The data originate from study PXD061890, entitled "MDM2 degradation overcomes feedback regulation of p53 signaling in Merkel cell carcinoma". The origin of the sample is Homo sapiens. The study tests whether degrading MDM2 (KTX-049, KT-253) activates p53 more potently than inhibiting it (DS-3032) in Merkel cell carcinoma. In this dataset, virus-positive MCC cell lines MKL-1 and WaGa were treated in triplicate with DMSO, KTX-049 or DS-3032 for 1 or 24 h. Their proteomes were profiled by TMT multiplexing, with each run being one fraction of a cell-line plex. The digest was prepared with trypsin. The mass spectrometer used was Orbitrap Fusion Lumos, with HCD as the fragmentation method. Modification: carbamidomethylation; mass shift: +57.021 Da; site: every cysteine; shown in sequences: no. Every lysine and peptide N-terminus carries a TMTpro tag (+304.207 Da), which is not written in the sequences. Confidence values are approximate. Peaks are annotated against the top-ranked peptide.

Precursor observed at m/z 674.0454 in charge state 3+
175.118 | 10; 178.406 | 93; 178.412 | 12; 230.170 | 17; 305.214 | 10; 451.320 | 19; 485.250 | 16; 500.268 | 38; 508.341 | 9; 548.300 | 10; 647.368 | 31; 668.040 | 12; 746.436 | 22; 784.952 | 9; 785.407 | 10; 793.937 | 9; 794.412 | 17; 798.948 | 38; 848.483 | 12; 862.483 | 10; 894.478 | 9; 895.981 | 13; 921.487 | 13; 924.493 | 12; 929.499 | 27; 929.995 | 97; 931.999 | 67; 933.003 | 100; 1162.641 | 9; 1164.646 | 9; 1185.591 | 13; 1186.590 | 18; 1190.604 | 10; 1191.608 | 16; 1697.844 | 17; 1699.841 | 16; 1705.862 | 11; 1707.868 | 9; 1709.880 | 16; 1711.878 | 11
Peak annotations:
y1 +K: 451.320
y12 2+: 793.937
b2 +EN: 548.300
b3 +V: 647.368
b4 +V: 746.436
precursor-H2O 3+: 668.040
cleaved tag: 305.214
Candidate: ENVVQSVTSVAEK + a sodium ion in place of a proton (+21.982 Da) (site open)
Reliability: 0.40